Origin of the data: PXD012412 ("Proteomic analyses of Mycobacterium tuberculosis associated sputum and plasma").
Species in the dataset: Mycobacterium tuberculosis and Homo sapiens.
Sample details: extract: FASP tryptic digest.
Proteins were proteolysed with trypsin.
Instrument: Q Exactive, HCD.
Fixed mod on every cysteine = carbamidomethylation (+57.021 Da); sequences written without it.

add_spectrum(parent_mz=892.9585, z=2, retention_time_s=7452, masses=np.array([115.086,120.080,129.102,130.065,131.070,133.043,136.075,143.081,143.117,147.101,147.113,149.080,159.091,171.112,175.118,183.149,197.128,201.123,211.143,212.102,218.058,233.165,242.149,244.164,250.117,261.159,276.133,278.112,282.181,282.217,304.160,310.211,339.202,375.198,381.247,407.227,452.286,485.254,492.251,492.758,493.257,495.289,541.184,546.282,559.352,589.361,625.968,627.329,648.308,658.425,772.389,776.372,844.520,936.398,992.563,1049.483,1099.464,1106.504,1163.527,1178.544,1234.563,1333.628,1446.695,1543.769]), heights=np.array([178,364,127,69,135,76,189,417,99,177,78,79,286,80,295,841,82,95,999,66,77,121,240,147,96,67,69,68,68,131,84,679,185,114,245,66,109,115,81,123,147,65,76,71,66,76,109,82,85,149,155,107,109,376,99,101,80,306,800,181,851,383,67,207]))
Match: [Carbamyl]-VVPLVAGGICQCLAER (prob. 0.85)
Mods: carbamylation on the N-terminus; Elemental formula: C75H129N23O23S2; Matched intensity: 66%; Backbone bonds with an ion: 14 of 15; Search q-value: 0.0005; Protein match: Pulmonary surfactant-associated protein B (SFTPB, P07988); Location: 237-252; Organism: Homo sapiens; Order not shown by the fragments: C12-L13
Fragment matches: 115.086 is a1+, 133.043 is immonium C(cam), 143.081 is b1+, 143.117 is int(VA-CO), 171.112 is int(VA), 175.118 is y1+, 183.149 is int(PL-CO), 197.128 is int(VP), 211.143 is int(PL), 242.149 is b2+, 304.160 is y2+, 310.211 is int(VPL), 339.202 is b3+, 375.198 is y3+, 381.247 is int(PLVA), 452.286 is b4+, 495.289 is int(PLVAGG), 648.308 is y5+, 772.389 is y14++, 776.372 is y6+, 936.398 is y7+, 1049.483 is y8+, 1106.504 is y9+, 1163.527 is y10+, 1234.563 is y11+, 1333.628 is y12+, 1543.769 is y14+